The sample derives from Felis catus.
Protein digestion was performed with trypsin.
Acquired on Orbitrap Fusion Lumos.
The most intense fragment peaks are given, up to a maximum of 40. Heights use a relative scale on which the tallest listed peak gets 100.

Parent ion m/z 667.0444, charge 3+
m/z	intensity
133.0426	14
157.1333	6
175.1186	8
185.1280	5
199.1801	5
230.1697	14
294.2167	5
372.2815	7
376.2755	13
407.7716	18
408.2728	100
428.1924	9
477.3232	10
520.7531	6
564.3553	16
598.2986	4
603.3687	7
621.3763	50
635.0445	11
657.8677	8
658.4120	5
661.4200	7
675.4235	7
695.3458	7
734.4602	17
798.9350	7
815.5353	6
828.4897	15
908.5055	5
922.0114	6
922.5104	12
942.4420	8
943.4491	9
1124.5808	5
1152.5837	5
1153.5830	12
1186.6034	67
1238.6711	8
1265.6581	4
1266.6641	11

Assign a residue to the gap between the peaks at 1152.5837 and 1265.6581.
The peaks are 113.0744 apart, matching leucine or isoleucine (L/I) with residue mass 113.0841.

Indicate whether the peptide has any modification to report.
Yes. Modification entry: carbamidomethylation on C3 and a TMT 6/10/11-plex tag on K16.

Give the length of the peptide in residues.
A total of 16 residues.

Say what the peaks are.
imm(C(cam)) at 133.0426 | a2+ at 157.1333 | b2+ at 185.1280 | cleaved tag at 230.1697 | y1+ at 376.2755 | y2+ at 477.3232 | y3+ at 564.3553 | y4-H2O+ at 603.3687 | y4+ at 621.3763 | internal-PSRQEP at 695.3458 | y5+ at 734.4602 | b8+ at 942.4420 | b8+ isotope at 943.4491 | a10+ at 1124.5808 | b10+ at 1152.5837 | b11+ at 1265.6581

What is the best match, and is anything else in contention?
1. ALC(cam)PSRQEPLLIGSTK(tmt) - 0.99

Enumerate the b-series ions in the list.
b2, b8, b10 and b11.

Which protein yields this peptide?
Fatty acid synthase (FASN, A0ABI7YDG3), residues 464 to 479.

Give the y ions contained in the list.
y1, y2, y3, y4 and y5.

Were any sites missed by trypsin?
Yes; the enzyme missed 1, after R6.